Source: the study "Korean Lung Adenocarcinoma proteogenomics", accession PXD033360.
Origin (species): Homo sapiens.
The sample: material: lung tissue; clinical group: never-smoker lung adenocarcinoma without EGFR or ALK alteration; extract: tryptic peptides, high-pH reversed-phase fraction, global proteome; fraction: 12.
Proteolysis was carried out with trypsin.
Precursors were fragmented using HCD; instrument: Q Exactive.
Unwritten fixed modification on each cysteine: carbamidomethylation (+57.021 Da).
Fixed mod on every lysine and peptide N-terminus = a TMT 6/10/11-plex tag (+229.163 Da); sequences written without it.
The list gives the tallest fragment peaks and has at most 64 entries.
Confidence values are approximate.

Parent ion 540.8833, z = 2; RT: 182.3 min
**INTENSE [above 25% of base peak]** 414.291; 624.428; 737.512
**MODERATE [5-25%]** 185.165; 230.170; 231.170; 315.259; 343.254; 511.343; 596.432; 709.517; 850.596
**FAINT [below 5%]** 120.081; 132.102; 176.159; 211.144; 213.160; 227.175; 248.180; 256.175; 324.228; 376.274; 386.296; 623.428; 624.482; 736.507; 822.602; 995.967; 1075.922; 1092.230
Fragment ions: 132.102 is y1, 231.170 is y2, 343.254 is b1, 414.291 is b2, 511.343 is b3, 624.428 is b4, 737.512 is b5, 850.596 is b6, 213.160 is y2-18, 315.259 is a1, 386.296 is a2, 596.432 is a4, 709.517 is a5, 822.602 is a6, 211.144 is int(PL), 227.175 is int(LL), 324.228 is int(PLL), 230.170 is intact tag
Peptide call: LAPLLLVL
Probability: 0.99
Competing matches: none
Mods: only the fixed ones | Chemical formula: C51[13C]4H98N9[15N]O11 | Calculated monoisotopic mass: 1079.7521 Da | Matched intensity: 93% | Source protein: UDP-glucose:glycoprotein glucosyltransferase 1 (UGGT1, Q9NYU2) | Protein positions: 1003-1010 | Precursor neutral mass: 1079.752 Da | Termini: one end was not made by the enzyme | Order taken from the database: none